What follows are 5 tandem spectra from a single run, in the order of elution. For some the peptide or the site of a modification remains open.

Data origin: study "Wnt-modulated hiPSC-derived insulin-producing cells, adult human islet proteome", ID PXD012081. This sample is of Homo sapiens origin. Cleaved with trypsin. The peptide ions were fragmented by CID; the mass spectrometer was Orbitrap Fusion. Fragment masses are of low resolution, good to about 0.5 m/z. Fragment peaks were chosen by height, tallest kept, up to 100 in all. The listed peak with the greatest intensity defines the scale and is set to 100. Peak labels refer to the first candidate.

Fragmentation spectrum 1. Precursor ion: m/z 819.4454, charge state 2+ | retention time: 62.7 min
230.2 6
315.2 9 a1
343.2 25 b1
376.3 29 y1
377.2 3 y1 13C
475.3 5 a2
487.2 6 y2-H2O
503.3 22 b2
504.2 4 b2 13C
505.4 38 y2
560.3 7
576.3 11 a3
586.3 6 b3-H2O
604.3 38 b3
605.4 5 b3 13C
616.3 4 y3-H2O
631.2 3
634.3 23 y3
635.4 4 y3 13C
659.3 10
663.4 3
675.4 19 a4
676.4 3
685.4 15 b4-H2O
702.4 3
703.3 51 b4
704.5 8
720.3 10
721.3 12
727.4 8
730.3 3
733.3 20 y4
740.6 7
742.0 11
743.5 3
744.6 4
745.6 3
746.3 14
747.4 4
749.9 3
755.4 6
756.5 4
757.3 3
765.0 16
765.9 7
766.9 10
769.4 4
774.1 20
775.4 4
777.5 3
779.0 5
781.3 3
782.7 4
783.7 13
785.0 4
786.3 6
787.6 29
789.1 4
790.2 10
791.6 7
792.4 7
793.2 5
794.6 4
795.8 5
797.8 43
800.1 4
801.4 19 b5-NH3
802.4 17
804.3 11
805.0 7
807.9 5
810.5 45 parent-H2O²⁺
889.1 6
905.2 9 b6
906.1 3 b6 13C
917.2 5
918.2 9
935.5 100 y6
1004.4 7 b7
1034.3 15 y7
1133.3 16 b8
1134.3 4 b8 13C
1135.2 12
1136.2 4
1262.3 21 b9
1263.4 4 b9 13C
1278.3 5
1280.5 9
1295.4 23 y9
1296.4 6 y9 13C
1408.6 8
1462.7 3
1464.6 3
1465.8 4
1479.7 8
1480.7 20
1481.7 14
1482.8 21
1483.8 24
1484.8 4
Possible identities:
- [+229.1629]-LC[+57.0215]TVN[+0.9840]SVEEK[+229.1629]: highly likely
Molecular formula: C64[13C]8H122N14[15N]2O24S; Calculated monoisotopic mass: 1636.8748 Da; Mass error: +0.9 ppm; Bond coverage: 8 of 9

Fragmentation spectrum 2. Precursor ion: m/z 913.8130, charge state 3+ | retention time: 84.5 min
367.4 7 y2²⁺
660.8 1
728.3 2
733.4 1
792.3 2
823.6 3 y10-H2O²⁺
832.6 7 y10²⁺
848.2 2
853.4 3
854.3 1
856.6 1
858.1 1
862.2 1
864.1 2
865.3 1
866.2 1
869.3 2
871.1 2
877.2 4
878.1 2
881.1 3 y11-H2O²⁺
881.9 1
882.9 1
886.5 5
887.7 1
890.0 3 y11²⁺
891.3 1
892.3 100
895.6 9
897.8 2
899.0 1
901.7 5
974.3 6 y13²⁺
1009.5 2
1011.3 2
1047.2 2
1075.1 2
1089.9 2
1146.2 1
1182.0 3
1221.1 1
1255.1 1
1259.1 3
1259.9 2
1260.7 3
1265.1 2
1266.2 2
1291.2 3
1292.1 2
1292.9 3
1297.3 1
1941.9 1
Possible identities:
- [+229.1629]-M[+15.9949]ALC[+57.0215]APADQSQSWAQDK[+229.1629]K[+229.1629] selected as M+1: almost certain
Molecular formula: C109[13C]12H195N28[15N]3O36S2; Calculated monoisotopic mass: 2737.4136 Da; Bond coverage: 4 of 17

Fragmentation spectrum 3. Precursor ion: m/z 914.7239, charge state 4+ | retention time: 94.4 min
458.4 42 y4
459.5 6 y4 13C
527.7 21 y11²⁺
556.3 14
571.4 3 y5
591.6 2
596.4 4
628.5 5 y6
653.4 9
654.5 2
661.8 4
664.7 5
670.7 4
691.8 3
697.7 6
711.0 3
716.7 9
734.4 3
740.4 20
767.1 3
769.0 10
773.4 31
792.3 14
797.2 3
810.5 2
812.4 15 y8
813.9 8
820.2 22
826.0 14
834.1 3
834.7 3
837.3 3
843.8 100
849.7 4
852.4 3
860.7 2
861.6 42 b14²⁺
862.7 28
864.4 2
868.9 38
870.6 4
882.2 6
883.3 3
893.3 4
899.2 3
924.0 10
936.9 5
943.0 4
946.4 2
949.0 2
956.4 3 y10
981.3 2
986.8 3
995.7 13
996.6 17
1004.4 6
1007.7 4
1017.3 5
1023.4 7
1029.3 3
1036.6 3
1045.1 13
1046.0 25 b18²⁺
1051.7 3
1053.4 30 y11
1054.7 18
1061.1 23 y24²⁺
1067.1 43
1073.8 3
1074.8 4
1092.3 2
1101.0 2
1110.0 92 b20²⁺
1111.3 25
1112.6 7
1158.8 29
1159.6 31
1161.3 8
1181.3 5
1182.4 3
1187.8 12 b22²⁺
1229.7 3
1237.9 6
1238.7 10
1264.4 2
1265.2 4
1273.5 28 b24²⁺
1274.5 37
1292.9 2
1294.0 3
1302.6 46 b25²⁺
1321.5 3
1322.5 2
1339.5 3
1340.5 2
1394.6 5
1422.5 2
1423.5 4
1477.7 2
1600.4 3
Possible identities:
- [+229.1629]-GPSGPP[+15.9949]GPDGNK[+229.1629]GEP[+15.9949]GVVGAVGTAGPSGPSGLPGER: about even

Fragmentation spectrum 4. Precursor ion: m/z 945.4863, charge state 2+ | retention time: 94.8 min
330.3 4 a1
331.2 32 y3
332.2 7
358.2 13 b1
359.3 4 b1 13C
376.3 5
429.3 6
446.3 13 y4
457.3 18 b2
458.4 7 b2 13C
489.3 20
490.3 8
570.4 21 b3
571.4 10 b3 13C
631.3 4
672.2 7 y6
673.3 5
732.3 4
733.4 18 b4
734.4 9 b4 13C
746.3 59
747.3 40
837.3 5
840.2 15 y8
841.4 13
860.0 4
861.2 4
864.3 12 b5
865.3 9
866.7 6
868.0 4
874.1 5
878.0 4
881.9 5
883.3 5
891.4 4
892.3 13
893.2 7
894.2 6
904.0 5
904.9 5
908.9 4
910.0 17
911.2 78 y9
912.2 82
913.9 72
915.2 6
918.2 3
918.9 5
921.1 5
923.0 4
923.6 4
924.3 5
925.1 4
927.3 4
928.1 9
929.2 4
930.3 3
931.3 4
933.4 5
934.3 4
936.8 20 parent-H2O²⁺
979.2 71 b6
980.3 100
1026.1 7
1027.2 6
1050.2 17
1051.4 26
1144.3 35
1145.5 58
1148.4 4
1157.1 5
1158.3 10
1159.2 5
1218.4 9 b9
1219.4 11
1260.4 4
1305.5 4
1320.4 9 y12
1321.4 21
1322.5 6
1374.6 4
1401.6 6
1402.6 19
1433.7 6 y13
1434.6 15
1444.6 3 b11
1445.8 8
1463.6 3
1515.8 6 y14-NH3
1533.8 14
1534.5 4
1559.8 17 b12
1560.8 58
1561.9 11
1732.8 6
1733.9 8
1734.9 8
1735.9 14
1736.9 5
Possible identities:
- [+229.1629]-QVIYMDAPAPEN[+0.9840]GVR: almost certain
Molecular formula: C80[13C]4H133N20[15N]O26S; Calculated monoisotopic mass: 1888.9556 Da; Mass error: +1.3 ppm; Bond coverage: 10 of 14

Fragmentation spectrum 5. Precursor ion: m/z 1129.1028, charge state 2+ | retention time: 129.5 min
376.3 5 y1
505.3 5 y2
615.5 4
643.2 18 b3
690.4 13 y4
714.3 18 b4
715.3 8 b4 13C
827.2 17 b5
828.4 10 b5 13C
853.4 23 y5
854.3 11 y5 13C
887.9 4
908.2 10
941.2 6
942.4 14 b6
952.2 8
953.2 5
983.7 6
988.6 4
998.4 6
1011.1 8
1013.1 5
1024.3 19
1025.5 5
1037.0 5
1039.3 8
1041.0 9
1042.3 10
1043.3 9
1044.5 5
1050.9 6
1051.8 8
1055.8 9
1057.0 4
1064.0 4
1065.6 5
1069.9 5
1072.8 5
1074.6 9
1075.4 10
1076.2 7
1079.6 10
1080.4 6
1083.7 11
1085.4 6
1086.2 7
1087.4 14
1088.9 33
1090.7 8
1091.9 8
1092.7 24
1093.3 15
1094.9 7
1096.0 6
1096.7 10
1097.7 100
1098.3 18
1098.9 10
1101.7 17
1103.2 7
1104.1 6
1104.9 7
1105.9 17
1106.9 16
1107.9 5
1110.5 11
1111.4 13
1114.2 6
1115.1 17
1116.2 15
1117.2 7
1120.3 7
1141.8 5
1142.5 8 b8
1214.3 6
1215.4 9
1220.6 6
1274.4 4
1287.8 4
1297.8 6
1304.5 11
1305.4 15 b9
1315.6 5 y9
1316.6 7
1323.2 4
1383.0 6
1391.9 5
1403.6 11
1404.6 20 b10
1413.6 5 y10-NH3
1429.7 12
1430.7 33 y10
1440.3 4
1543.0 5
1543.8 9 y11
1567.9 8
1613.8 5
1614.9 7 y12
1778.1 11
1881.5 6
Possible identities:
- [+229.1629]-SYYAIN[+0.9840]TVYVYGQEK[+229.1629]: about even
- [+229.1629]-SYYAINTVYVYGQEK[+229.1629] selected as M+1: less likely
Deamidation and a 13C precursor both add about 1 Da.